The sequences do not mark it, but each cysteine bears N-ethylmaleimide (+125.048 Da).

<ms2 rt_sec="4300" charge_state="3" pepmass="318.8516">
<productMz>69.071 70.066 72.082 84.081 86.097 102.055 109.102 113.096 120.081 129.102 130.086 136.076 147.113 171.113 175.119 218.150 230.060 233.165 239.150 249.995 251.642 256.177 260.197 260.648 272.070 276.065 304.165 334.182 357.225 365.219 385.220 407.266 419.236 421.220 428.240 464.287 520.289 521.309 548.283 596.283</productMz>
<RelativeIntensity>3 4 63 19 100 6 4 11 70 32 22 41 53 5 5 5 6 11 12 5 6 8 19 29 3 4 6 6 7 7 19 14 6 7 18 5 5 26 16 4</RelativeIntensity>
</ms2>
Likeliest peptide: VREYFIK
Reliability: very strong
Modified residues: none; Elemental formula: C46H71N11O11; Monoisotopic mass: 953.5335 Da; Share of listed intensity explained: 77%; Backbone bonds with an ion: 6 of 6; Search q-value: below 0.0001; Neutral mass: 953.533 Da
Fragment matches:
  72.082 immonium V
  84.081 immonium K-NH3
  86.097 immonium L/I
  102.055 immonium E
  120.081 b2-NH3²⁺
  129.102 y1-H2O
  130.086 y1-NH3
  136.076 immonium Y
  147.113 y1
  239.150 b2-NH3
  256.177 b2
  260.197 y2
  357.225 a3
  385.220 b3
  407.266 y3
  419.236 y6-H2O²⁺
  428.240 y6²⁺
  520.289 a4
  548.283 b4
  596.283 int REYF

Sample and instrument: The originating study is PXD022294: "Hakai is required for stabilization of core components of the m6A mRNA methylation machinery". Species: Drosophila melanogaster. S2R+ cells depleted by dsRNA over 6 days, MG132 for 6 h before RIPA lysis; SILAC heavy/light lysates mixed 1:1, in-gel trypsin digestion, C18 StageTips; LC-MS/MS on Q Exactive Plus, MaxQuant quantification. Conditions of this sample: strain: S2R+; material: cells; genotype: control knockdown (lacZ dsRNA). The protease here was trypsin. Instrument: Q Exactive Plus; fragmentation: HCD.